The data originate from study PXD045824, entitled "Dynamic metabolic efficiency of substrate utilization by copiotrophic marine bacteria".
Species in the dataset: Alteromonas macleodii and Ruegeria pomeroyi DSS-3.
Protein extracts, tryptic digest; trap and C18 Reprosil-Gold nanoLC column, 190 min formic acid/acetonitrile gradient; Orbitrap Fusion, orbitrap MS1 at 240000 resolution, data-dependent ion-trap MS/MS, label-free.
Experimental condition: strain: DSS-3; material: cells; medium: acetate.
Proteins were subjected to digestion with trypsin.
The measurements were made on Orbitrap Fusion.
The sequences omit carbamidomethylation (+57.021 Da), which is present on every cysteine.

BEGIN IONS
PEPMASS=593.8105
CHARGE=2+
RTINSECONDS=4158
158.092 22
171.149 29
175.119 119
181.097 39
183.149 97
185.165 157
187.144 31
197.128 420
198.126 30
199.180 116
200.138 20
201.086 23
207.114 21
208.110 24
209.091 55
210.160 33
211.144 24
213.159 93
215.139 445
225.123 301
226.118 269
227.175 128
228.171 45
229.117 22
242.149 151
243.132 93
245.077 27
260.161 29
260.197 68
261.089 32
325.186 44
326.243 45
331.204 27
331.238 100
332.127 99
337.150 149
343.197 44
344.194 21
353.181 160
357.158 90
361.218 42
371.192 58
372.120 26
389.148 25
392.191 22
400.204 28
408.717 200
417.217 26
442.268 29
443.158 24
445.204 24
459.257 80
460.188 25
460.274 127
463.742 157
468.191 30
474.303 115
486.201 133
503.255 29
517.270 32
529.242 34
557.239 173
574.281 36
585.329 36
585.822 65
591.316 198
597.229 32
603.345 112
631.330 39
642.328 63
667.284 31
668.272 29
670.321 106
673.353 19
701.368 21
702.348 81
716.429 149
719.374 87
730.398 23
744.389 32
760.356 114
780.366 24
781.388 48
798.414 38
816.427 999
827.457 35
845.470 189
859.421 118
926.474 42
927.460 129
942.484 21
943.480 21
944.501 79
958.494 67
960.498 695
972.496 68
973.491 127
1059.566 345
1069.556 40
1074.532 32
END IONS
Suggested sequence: ELQPQMEALK (confidence 99%)
Mods: none; Elemental formula: C51H87N13O17S; Theoretical neutral mass: 1185.6064 Da; Error: +0.1 ppm; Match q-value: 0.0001
Fragment matches: y2 (260.197) | y4 (460.274) | y5 (591.316) | y6 (719.374) | y7 (816.427) | y7^2+ (408.717) | b2 (243.132) | b3 (371.192) | y4-H2O (442.268) | y6-H2O (701.368) | y6-NH3 (702.348) | y7-H2O (798.414) | y7-NH3^2+ (400.204) | y8-H2O (926.474) | y8-NH3 (927.460) | y8-H2O^2+ (463.742) | b2-H2O (225.123) | b3-H2O (353.181) | a2 (215.139) | a3 (343.197) | int(MEA) (332.127) | int(PQM) (357.158) | int(QME) (389.148) | int(QMEA) (460.188) | int(PQME) (486.201) | int(PQMEA) (557.239) | int(PQMEAL) (670.321)